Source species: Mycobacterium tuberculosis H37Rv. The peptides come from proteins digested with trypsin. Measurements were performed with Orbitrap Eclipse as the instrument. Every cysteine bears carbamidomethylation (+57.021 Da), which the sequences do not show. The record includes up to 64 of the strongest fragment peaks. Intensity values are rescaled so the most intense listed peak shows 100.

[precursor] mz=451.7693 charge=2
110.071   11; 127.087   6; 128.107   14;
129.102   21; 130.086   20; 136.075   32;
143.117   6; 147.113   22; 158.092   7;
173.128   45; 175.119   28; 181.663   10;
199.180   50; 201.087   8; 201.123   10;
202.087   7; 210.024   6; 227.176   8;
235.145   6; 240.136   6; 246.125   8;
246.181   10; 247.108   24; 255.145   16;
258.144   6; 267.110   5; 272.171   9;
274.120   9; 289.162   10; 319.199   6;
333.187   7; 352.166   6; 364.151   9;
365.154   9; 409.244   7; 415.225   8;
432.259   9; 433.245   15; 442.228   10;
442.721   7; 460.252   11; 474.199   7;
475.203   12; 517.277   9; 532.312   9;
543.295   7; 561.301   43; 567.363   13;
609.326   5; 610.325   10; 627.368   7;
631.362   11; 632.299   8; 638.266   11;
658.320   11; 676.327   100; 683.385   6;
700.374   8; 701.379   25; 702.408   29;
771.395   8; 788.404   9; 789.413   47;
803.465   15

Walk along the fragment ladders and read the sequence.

Precursor m/z 451.7693 at 2+ works out to 901.524 Da neutral mass.

y-ion series, C-terminus onward, starting at 19.018 (water plus a proton):
y1 147.113: +128.095 = K
y3 319.199: +172.086 = a gap (could be A + T, in either order)
y4 433.245: +114.046 = N
y5 532.312: +99.067 = V
y7 702.408: +170.096 = a gap (could be A + V, or G + L/I, in either order)
y8 803.465: +101.057 = T
From the final y ion to the whole peptide (MH+): 99.07 = V

We read the b series from the N-terminus, starting from a proton (1.007):
b2 201.123: +200.116 = a gap (could be L/I + S, or T + V, in either order)
b3 258.144: +57.021 = G

Joining the ladders at b 258.144 and y 532.312: 113.08 = L/I

Combined: VTGLVN[172.086 Da]K. These steps give only the mass of each gap. Any L could be I.

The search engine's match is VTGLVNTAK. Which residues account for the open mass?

172.086 Da is TA, whose residues add up to 172.085.
Whole peptide: calculated 901.523 Da, measured 901.524.

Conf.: very strong, 99%
Identified fragments: 129.10 y1-H2O | 130.09 y1-NH3 | 147.11 y1 | 173.13 a2 | 201.12 b2 | 240.14 b3-H2O | 258.14 b3 | 319.20 y3 | 415.23 y4-H2O | 433.25 y4 | 532.31 y5 | 702.41 y7 | 803.47 y8